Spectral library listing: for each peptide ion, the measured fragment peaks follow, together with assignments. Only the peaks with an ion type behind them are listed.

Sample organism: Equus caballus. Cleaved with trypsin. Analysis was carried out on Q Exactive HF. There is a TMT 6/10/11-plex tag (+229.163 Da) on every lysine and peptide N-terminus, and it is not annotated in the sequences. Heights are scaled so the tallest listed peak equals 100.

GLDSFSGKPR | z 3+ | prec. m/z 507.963
112.087 : 18 (imm. R-NH3)
120.081 : 73 (imm. F)
157.108 : 6 (y1-H2O)
158.092 : 29 (y1-NH3)
175.119 : 83 (y1)
230.170 : 100 (whole tag)
255.145 : 22 (y2-NH3)
272.171 : 17 (y2)
287.191 : 10 (b1)
372.280 : 5 (a2)
400.275 : 11 (b2)
502.319 : 12 (internal-SGK)
504.295 : 35 (y7^2)
515.303 : 56 (b3)
584.323 : 5 (b4-H2O)
602.334 : 26 (b4)
625.860 : 9 (b8^2)
721.407 : 5 (a5)
749.400 : 6 (b5)
773.481 : 9 (y5)
920.552 : 5 (y6)
Conf.: very strong, 99%

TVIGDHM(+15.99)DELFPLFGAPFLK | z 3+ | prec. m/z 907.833
110.072 : 37 (imm. H)
120.081 : 28 (imm. F)
183.149 : 25 (internal-PL-CO)
211.144 : 18 (internal-PL)
217.133 : 12 (internal-FP-CO)
230.170 : 80 (whole tag)
245.128 : 13 (internal-FP)
376.275 : 100 (y1)
426.742 : 37 (b6^2)
430.286 : 16 (b2)
489.359 : 29 (y2)
500.259 : 15 (b7^2)
543.371 : 14 (b3)
557.773 : 43 (b8^2)
622.294 : 77 (b9^2)
636.427 : 11 (y3)
678.836 : 19 (b10^2)
715.418 : 56 (b5)
733.480 : 86 (y4)
804.518 : 9 (y5)
852.477 : 14 (b6)
861.538 : 23 (y6)
1008.607 : 14 (y7)
1218.744 : 14 (y9)
Conf.: strong, 90%